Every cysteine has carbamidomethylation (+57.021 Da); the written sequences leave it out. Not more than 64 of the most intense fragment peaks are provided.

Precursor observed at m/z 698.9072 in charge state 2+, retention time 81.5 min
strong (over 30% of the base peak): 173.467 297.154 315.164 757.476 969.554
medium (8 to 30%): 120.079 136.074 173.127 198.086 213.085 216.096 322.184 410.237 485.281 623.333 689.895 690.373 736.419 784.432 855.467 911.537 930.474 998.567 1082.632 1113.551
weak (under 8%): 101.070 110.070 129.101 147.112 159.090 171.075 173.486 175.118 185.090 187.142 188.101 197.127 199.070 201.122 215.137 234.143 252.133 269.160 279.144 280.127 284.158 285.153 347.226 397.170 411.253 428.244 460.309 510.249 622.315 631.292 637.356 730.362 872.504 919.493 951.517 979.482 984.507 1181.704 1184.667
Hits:
#1 QSVLPDPSLILSK [99%]
Molecular formula: C63H109N15O20 | Calculated mass: 1395.7973 Da | Mass error: +1.8 ppm | Observed mass: 1395.800 Da
Fragment ions:
ion	m/z
a1+	101.07
y1-H2O+	129.10
y1+	147.11
int(SL-CO)	173.13
int(PS)	185.09
a2+	188.10
b2-H2O+	198.09
b2-NH3+	199.07
int(SL)	201.12
int(PD)	213.09
b2+	216.10
y2+	234.14
b3-H2O+	297.15
b3+	315.16
y3+	347.23
int(PDPS)	397.17
b4-H2O+	410.24
b4+	428.24
y4+	460.31
y9++	485.28
int(PDPSL)	510.25
b6-H2O+	622.32
int(PDPSLI)	623.33
precursor-H2O++	689.90
y7+	757.48
y8-NH3+	855.47
y8+	872.50
y9+	969.55
y10+	1082.63
y11+	1181.70

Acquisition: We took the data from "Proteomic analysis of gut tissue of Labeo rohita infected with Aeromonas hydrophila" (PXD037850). The sample was prepared from Labeo rohita. Sample details: material: intestine tissue; treatment: vehicle (PBS injection); time: 48 hours post infection. The digest was prepared with trypsin. Tandem mass spectra were obtained on Orbitrap Fusion by means of HCD fragmentation.